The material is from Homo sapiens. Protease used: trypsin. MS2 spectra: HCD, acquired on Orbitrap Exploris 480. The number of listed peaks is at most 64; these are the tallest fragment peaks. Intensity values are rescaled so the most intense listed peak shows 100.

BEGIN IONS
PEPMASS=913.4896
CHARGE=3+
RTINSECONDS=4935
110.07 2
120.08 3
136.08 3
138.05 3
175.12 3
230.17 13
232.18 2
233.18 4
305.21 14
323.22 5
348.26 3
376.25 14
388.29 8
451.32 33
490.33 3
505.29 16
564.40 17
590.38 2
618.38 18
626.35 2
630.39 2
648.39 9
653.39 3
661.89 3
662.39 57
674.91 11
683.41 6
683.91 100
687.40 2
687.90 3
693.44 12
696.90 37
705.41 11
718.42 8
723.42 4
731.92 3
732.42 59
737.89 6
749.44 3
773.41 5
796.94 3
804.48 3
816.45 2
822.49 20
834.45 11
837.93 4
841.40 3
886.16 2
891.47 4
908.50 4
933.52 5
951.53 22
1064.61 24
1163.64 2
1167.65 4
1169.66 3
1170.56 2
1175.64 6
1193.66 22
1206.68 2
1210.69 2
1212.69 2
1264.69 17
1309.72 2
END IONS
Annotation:
m/z 451.32: y1+
m/z 564.40: y2+
m/z 693.44: y3+
m/z 822.49: y4+
m/z 951.53: y5+
m/z 1064.61: y6+
m/z 1193.66: y7+
m/z 1264.69: y8+
m/z 376.25: b1+
m/z 505.29: b2+
m/z 618.38: b3+
m/z 705.41: b4+
m/z 834.45: b5+
m/z 891.47: b6+
m/z 662.39: b7++
m/z 737.89: b8++
m/z 773.41: b9++
m/z 837.93: b10++
m/z 804.48: y4-H2O+
m/z 933.52: y5-H2O+
m/z 1175.64: y7-H2O+
m/z 687.40: b4-H2O+
m/z 816.45: b5-H2O+
m/z 653.39: b7-H2O++
m/z 348.26: a1+
m/z 590.38: a3+
m/z 490.33: internal GK(tmtpro)
m/z 305.21: intact tag
Assignment: (tmtpro)-AELSEGK(tmtpro)C(triox)AELEEELK(tmtpro)
Chance of being right: 0.90
Close rivals: none in contention
Modified residues: a TMTpro tag on the N-terminus, a TMTpro tag on K7, trioxidation on C8 and a TMTpro tag on K16
Error: -1.6 ppm
Intensity explained: 52%
Bonds covered: 15 of 15
From protein: Tropomyosin alpha-1 chain (TPM1, P09493)
Residues: 183-198
Protein's organism: Homo sapiens
Measured neutral mass: 2737.447 Da